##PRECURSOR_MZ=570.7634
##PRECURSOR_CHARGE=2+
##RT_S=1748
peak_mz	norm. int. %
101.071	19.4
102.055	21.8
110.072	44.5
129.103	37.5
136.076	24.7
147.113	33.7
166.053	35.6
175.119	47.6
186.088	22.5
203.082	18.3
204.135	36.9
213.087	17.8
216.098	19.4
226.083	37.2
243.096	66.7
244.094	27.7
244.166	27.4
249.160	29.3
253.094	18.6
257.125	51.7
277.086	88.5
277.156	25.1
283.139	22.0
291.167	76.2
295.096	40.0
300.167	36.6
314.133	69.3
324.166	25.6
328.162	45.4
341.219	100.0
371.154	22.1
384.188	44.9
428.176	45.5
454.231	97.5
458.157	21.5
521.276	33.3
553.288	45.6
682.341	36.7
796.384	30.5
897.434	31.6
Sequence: ENTNEVYSGK - 0.99
Theoretical neutral mass: 1139.5095 Da
Precursor mass error: +2.4 ppm
Cleavages seen: 8 of 9
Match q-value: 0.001
Source protein: Integrin beta-1 (ITGB1, P07228)
Protein positions: 547-556
Organism: Gallus gallus
Measured neutral mass: 1139.512 Da
Marked peaks: a(1) 102.055, y(1)-H2O 129.103, Imm-Y 136.076, y(1) 147.113, y(2) 204.135, a(2) 216.098, b(2)-H2O 226.083, b(2) 244.094, y(5)²⁺ 277.156, y(3) 291.167, y(4) 454.231, y(6) 682.341, y(7) 796.384, y(8) 897.434

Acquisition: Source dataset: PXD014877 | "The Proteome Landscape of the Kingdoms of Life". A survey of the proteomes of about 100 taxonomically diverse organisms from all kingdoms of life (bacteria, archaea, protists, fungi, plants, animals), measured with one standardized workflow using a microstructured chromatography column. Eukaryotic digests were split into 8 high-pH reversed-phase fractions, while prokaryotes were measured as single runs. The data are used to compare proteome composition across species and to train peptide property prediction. The sample: organism: Gallus gallus; fraction: high-pH fraction 7. Enzymatic digestion was performed using trypsin. Instrument: Q Exactive (fragmentation by HCD).